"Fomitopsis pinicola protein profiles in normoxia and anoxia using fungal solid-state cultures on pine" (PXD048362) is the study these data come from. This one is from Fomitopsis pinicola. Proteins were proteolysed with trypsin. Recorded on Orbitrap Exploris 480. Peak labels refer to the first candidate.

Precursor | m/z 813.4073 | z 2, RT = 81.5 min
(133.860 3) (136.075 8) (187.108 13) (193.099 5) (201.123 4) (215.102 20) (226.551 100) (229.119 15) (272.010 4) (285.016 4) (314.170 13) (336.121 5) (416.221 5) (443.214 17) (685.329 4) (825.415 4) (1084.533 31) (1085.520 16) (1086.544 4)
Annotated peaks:
| m/z | ion |
|---|---|
| 1084.533 | y10 |
| 215.102 | b2 +DV |
| 314.170 | b3 +V |
| 443.214 | b4 +E |
| 187.108 | a2 |
| 136.075 | imm. Y |
Call: DVVEVPYSSLEGFGK, probable, 90%
Molecular formula: C74H112N16O25
Calculated monoisotopic mass: 1624.7985 Da
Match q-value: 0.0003
Protein: Purine nucleoside phosphorylase (FOMPIDRAFT_1022542, S8EE29)
Residues: 54-68
Precursor neutral mass: 1624.800 Da